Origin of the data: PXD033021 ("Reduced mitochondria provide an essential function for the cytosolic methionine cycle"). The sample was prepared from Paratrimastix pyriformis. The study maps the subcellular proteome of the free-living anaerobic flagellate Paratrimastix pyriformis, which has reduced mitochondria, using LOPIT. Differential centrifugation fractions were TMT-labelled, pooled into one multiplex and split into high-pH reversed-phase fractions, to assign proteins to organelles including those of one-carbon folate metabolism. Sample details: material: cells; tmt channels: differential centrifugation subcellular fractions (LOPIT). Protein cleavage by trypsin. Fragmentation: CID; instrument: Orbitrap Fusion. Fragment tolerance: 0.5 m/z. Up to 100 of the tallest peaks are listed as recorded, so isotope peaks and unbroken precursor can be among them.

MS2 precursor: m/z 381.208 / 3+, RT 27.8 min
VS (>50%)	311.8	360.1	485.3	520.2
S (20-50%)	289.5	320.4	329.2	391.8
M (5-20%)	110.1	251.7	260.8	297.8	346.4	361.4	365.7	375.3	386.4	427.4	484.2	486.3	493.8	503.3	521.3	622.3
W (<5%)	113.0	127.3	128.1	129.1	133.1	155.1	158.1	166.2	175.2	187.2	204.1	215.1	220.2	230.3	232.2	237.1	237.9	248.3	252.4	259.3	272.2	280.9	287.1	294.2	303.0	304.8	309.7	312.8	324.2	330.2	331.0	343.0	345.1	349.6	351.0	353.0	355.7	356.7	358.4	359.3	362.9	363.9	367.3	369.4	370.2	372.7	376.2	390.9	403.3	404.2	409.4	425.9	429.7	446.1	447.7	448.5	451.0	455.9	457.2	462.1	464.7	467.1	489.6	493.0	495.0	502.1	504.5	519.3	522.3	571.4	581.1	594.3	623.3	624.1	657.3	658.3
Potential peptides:
1. (tmt)-GVVHC(cam)AGGR	0.99
Formula: C44[13C]4H81N16[15N]O13S; Explained intensity: 71%; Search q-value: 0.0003; Protein's organism: Paratrimastix pyriformis; Order not shown by the fragments: none
Fragment annotation:
| m/z | ion |
|---|---|
| 110.1 | Imm-H |
| 260.8 | y5 2+ |
| 287.1 | b1 |
| 311.8 | b4 2+ |
| 329.2 | y6 2+ |
| 360.1 | y4 |
| 375.3 | p-H2O 3+ |
| 386.4 | b2 |
| 391.8 | b5 2+ |
| 427.4 | b6 2+ |
| 455.9 | b7 2+ |
| 484.2 | b8 2+ |
| 485.3 | b3 |
| 486.3 | b3 isotope |
| 520.2 | y5 |
| 521.3 | y5 isotope |
| 622.3 | b4 |
| 623.3 | b4 isotope |
| 657.3 | y6 |
| 658.3 | y6 isotope |